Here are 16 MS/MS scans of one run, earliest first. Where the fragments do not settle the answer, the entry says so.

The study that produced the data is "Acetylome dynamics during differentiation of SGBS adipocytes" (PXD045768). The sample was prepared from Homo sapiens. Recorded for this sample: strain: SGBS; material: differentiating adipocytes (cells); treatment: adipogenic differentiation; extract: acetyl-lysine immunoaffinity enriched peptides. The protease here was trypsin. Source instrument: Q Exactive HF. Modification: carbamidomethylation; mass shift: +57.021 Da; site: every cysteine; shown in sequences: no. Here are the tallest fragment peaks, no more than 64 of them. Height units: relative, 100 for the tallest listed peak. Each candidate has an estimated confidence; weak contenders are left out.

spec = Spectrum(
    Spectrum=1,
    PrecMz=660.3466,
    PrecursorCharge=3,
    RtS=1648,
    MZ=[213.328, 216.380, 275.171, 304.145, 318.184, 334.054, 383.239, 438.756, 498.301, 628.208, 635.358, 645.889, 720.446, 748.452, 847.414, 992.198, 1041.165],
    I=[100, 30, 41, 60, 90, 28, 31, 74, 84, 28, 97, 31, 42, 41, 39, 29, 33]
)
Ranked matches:
- REIVHIQAGQCGNQIGAK (confidence 0.45)
- REIVHLQAGQCGNQIGAK (confidence 0.45)
Measured neutral mass: 1978.018 Da
Peak assignments (best match): 275.171 y3, 318.184 b5²⁺, 438.756 b7²⁺, 498.301 b4, 635.358 b5, 720.446 a6, 748.452 b6, 847.414 y8

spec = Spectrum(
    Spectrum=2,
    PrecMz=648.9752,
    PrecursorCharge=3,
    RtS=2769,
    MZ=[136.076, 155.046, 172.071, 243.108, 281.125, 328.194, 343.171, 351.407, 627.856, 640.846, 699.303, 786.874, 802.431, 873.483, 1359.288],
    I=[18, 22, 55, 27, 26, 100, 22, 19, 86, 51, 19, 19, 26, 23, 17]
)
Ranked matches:
- GNAMVEEGHFAAEDVK[Acetyl]AK (confidence 0.60)
- something unlisted (confidence 0.40)
Measured neutral mass: 1943.904 Da
Peak assignments: 155.046 b2-NH3, 172.071 b2, 243.108 b3, 802.431 y7, 873.483 y8

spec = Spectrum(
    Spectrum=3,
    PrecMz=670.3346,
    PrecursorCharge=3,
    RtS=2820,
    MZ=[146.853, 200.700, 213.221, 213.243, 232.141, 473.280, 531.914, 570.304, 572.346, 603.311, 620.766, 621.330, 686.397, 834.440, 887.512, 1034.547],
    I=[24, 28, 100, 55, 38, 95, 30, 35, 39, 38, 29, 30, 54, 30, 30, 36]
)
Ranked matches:
- EK[Acetyl]LHAVNAEECNVLQGR (confidence 0.85)
- [Acetyl]-EKLHAVNAEECNVLQGR (confidence 0.05)
Theoretical neutral mass: 2007.9796 Da | Error: +1.2 ppm | Matched intensity: 41% | Measured neutral mass: 2007.982 Da
Peak assignments (best match): 232.141 y2, 473.280 y4, 572.346 y5, 621.330 b5, 686.397 y6, 834.440 b7

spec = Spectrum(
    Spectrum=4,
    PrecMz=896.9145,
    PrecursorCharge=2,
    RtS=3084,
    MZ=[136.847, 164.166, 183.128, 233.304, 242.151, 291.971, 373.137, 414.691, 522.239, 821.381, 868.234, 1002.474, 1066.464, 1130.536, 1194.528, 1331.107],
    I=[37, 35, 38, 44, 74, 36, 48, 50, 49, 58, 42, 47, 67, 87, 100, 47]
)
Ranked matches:
- LQDEIQNMK[Acetyl]EEM[Oxidation]AR (confidence 0.90)
Theoretical neutral mass: 1791.8131 Da | Error: +0.7 ppm | Matched intensity: 62% | Measured neutral mass: 1791.814 Da
Peak assignments: 242.151 b2, 373.137 int(QDE), 522.239 y4, 821.381 y6, 1002.474 y8-CH4SO, 1066.464 y8, 1130.536 y9-CH4SO, 1194.528 y9

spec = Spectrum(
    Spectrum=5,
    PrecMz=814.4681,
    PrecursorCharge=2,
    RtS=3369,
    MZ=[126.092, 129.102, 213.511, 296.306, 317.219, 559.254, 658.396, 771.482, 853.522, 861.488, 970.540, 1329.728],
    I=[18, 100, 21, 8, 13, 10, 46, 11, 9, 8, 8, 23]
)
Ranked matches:
- GLKPSCTIIPLMK[Acetyl]K (confidence 0.90)
Theoretical neutral mass: 1626.9201 Da | Error: +0.9 ppm | Matched intensity: 83% | Measured neutral mass: 1626.922 Da
Peak assignments: 126.092 imm K(ac)-NH3, 129.102 y1-H2O, 317.219 y2, 559.254 int(PSCTI), 658.396 y5, 771.482 y6, 970.540 b9, 1329.728 y11

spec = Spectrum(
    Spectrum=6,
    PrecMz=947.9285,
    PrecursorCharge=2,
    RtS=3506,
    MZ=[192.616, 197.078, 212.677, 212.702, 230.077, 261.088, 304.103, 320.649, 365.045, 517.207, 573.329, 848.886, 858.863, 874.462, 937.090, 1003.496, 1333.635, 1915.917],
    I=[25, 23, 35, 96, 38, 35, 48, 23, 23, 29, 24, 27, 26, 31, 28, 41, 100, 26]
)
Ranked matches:
- MEDSVGCLETAEEVK[Acetyl]R (confidence 0.90)
Theoretical neutral mass: 1893.8448 Da | Error: -1.3 ppm | Matched intensity: 34% | Measured neutral mass: 1893.842 Da
Peak assignments: 261.088 b2, 573.329 y4, 874.462 y7, 1003.496 y8, 1333.635 y11

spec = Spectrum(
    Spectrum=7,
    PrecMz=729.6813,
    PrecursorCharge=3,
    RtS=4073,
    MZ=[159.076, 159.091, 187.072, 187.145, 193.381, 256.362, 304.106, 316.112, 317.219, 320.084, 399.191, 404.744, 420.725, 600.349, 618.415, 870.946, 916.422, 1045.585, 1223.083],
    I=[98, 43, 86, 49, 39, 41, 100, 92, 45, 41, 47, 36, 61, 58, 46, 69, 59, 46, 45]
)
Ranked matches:
- DAEMPATEKDLAEDAPWK[Acetyl]K (confidence 0.85)
- something unlisted (confidence 0.15)
Theoretical neutral mass: 2186.0202 Da | Error: +0.9 ppm | Matched intensity: 49% | Measured neutral mass: 2186.022 Da
Peak assignments: 159.076 a2, 159.091 imm W, 187.072 b2, 316.112 b3, 317.219 y2, 399.191 int(PATE), 600.349 y4, 870.946 y15²⁺

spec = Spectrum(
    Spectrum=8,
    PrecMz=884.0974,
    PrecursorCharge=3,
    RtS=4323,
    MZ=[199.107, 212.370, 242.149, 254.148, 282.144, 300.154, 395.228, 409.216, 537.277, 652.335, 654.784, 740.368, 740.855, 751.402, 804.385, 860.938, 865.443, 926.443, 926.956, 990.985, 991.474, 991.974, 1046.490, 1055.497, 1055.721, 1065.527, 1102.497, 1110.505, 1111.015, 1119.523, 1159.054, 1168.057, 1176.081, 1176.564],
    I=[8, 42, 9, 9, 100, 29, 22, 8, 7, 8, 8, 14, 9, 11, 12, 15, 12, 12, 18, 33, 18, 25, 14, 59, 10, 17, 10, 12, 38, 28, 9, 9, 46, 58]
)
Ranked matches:
- EK[Acetyl]LQEEMLQREEAENTLQSFR (confidence 0.95)
Theoretical neutral mass: 2649.2704 Da | Error: -0.0 ppm | Matched intensity: 80% | Measured neutral mass: 2649.270 Da
Peak assignments: 242.149 int(LQ), 282.144 b2-H2O, 300.154 b2, 395.228 b3-H2O, 409.216 y3, 537.277 y4, 652.335 b5-H2O, 740.368 y12²⁺, 751.402 y6, 804.385 y13²⁺, 860.938 y14²⁺, 865.443 y7, 926.443 y15²⁺, 990.985 y16²⁺, 991.974 b16-H2O²⁺, 1046.490 y17-H2O²⁺, 1055.497 y17²⁺, 1065.527 y9, 1110.505 y18-H2O²⁺, 1111.015 y18-NH3²⁺, 1119.523 y18²⁺, 1176.081 y19²⁺, 1176.564 y10-H2O

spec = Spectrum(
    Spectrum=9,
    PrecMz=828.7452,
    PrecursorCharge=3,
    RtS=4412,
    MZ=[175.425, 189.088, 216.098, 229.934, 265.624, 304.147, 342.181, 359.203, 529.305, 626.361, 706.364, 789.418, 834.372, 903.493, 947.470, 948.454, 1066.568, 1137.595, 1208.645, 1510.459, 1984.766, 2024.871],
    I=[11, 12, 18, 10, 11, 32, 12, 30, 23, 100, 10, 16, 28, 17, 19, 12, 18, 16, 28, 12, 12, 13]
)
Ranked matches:
- SEFYK[Acetyl]HIVLSGGSTM[Oxidation]YPGLPSR (confidence 0.70)
- [Acetyl]-SEFYKHIVLSGGSTM[Oxidation]YPGLPSR (confidence 0.15)
Measured neutral mass: 2483.214 Da
Peak assignments (best match): 189.088 a2, 342.181 y3-NH3, 359.203 y3, 529.305 y5, 626.361 y6, 789.418 y7, 834.372 b6, 947.470 b7

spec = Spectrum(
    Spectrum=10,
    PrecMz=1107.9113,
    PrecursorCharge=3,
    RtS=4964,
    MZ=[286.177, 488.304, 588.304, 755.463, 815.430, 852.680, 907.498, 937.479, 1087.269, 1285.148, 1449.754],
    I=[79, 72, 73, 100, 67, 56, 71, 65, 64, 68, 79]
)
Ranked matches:
- SVVLMSHLGRPDGVPM[Oxidation]PDK[Acetyl]YSLEPVAVELK (confidence 0.55)
- something unlisted (confidence 0.45)
Measured neutral mass: 3320.712 Da
Peak assignments: 286.177 b3, 488.304 y4, 755.463 y7, 815.430 y14²⁺, 937.479 y16²⁺

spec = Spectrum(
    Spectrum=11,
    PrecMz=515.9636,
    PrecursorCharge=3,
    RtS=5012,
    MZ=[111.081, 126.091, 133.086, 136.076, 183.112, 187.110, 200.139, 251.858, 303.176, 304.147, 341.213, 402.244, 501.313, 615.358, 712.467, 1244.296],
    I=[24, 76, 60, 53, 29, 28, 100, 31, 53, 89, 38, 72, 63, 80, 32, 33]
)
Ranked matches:
- NLLSVAYK[Acetyl]NVVGAR (confidence 0.90)
Theoretical neutral mass: 1544.8675 Da | Error: +1.0 ppm | Matched intensity: 62% | Measured neutral mass: 1544.869 Da
Peak assignments: 126.091 imm K(ac)-NH3, 136.076 imm Y, 200.139 a2, 303.176 y3, 341.213 b3, 402.244 y4, 501.313 y5, 615.358 y6

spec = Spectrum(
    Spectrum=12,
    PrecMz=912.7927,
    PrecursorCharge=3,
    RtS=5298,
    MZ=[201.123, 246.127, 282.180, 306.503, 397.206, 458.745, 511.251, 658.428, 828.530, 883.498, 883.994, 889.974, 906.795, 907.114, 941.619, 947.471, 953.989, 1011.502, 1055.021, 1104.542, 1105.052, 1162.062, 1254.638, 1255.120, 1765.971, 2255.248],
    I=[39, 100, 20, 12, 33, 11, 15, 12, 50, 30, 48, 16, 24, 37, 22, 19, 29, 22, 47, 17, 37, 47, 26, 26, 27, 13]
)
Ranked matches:
- EVGKDVSDEK[Acetyl]LRDYIWNTLNSGR (confidence 0.90)
Theoretical neutral mass: 2735.3515 Da | Error: +1.8 ppm | Matched intensity: 50% | Measured neutral mass: 2735.356 Da
Peak assignments: 201.123 a2, 397.206 b4-NH3, 511.251 b5-H2O, 906.795 parent-H2O³⁺, 907.114 parent-NH3³⁺, 947.471 y8, 953.989 y15²⁺, 1011.502 y16²⁺, 1055.021 y17²⁺, 1104.542 y18²⁺, 1105.052 y18²⁺ 13C, 1162.062 y19²⁺, 1254.638 y21²⁺

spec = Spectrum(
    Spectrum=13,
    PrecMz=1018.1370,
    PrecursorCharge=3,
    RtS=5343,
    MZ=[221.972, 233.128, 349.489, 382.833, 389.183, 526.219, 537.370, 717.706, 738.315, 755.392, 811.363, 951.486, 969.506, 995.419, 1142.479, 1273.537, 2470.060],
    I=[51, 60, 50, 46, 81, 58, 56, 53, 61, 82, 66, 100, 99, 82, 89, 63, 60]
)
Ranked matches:
- FLSNGHVTIPGQQDK[Acetyl]DMFQETMEAMR (confidence 0.60)
- something unlisted (confidence 0.40)
Measured neutral mass: 3051.389 Da
Peak assignments: 526.219 int(PGQQD), 738.315 y6, 755.392 b7, 951.486 b9-H2O, 969.506 b9, 995.419 y8, 1142.479 y9, 1273.537 y10

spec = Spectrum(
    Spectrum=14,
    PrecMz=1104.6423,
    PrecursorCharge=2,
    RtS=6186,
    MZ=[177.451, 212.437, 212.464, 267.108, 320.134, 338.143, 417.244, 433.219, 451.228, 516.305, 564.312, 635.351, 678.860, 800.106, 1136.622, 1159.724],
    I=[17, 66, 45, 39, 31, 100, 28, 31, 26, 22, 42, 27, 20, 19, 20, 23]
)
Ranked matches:
- EHALLAYTLGVK[Acetyl]QLIVGVNK (confidence 0.90)
Theoretical neutral mass: 2207.2678 Da | Error: +1.0 ppm | Matched intensity: 58% | Measured neutral mass: 2207.270 Da
Peak assignments: 267.108 b2, 320.134 b3-H2O, 338.143 b3, 417.244 y4, 433.219 b4-H2O, 451.228 b4, 564.312 b5, 635.351 b6

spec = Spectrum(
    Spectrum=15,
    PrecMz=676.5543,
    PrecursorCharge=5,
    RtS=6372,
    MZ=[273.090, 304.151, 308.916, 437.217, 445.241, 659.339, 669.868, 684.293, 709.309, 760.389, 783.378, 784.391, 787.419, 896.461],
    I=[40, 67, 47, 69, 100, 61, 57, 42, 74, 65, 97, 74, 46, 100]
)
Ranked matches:
- VIHDNFGIVEGLMTTVHAITATQK[Acetyl]TVDGPSGK (confidence 0.60)
- something unlisted (confidence 0.40)
Measured neutral mass: 3377.735 Da
Peak assignments: 445.241 y5, 659.339 y7, 760.389 y8, 783.378 b7, 896.461 b8

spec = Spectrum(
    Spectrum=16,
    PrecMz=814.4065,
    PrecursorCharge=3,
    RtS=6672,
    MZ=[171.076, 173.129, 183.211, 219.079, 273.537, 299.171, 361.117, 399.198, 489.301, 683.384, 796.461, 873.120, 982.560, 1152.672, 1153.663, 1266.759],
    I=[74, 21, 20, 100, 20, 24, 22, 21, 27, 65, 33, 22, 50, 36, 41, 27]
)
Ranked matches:
- DMGGYSTTTDFIK[Acetyl]SVIGHLQTK (confidence 0.90)
Theoretical neutral mass: 2440.1944 Da | Error: +1.3 ppm | Matched intensity: 55% | Measured neutral mass: 2440.198 Da
Peak assignments: 219.079 a2, 361.117 b4, 489.301 y4, 683.384 y6, 796.461 y7, 982.560 y9, 1152.672 y10